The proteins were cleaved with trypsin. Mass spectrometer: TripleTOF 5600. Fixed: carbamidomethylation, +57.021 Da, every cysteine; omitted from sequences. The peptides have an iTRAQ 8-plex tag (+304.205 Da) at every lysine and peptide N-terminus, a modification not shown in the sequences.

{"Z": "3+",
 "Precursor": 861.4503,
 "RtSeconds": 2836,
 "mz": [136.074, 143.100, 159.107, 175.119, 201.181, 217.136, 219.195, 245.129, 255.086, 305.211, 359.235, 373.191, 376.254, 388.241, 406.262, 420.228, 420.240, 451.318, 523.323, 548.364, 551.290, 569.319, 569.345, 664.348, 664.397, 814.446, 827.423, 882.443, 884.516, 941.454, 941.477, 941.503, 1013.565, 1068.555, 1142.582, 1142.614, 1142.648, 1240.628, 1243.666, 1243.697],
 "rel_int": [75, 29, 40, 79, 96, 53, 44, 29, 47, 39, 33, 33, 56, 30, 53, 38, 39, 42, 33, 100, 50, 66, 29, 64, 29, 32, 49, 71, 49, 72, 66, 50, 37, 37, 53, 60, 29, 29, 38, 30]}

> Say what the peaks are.
y1+ at 175.119, y3+ at 359.235, y8+ at 884.516, y9+ at 1013.565, y10+ at 1142.614, y11+ at 1243.666, b1+ at 420.240, b2+ at 551.290, b4+ at 827.423, b5+ at 941.477, b8+ at 1240.628, imm Y at 136.074, tag ion at 305.211

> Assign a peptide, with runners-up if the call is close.
DMLYNVAEVTEEGQQIVIAR
Probability correct: 0.99

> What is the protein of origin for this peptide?
OBG-type G domain-containing protein (Ahy_B02g058509, A0A445AES3), residues 245 to 264 (shared; other genes: 2).

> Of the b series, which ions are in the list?
b1, b2, b4, b5 and b8.

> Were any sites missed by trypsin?
None.

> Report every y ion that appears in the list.
y1, y3, y8, y9, y10 and y11.